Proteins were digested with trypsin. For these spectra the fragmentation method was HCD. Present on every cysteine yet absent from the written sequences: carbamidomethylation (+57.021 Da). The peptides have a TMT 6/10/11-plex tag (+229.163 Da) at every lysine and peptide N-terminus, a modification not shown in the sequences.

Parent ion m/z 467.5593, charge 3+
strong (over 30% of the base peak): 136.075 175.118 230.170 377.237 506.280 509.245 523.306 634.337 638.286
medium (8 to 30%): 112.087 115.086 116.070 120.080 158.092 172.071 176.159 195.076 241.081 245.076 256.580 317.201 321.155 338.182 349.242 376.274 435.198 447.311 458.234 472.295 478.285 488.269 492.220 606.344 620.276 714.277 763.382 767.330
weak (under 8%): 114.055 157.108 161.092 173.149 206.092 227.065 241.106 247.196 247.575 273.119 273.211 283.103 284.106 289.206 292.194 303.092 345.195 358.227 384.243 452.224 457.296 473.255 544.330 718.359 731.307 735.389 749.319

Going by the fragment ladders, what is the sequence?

Precursor record: m/z 467.5593 | charge 3+ | neutral mass 1399.656 Da.

The y-ion series, read from the C-terminus, with a start of 19.018 (water plus a proton):
y1 175.118: +156.100 = R
y2 338.182: +163.064 = Y
y3 452.224: +114.042 = N
y4 509.245: +57.021 = G
y5 638.286: +129.041 = E
y6 767.330: +129.044 = E
From the final y ion to the whole peptide (MH+): 633.33 = a stretch of undetermined residues

b ladder from the N-terminus, baseline proton = 1.007:
b1 377.237: +376.230 = F with the terminal +229.16
b2 506.280: +129.043 = E
b3 634.337: +128.057 = Q
b4 763.382: +129.045 = E

Peptide match FEQEEGNYR; calc. mass 1399.657 Da.

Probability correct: 0.99
Ions assigned: immonium R-NH3 = 112.087 | immonium F = 120.080 | immonium Y = 136.075 | y1-H2O = 157.108 | y1-NH3 = 158.092 | GN internal = 172.071 | y1 = 175.118 | cleaved tag = 230.170 | y2-NH3 = 321.155 | y2 = 338.182 | a1 = 349.242 | b1 = 377.237 | y3-NH3 = 435.198 | y3 = 452.224 | a2 = 478.285 | b2-H2O = 488.269 | y4-NH3 = 492.220 | b2 = 506.280 | y4 = 509.245 | a3 = 606.344 | y5-H2O = 620.276 | b3 = 634.337 | y5 = 638.286 | a4 = 735.389 | y6-H2O = 749.319 | b4 = 763.382 | y6 = 767.330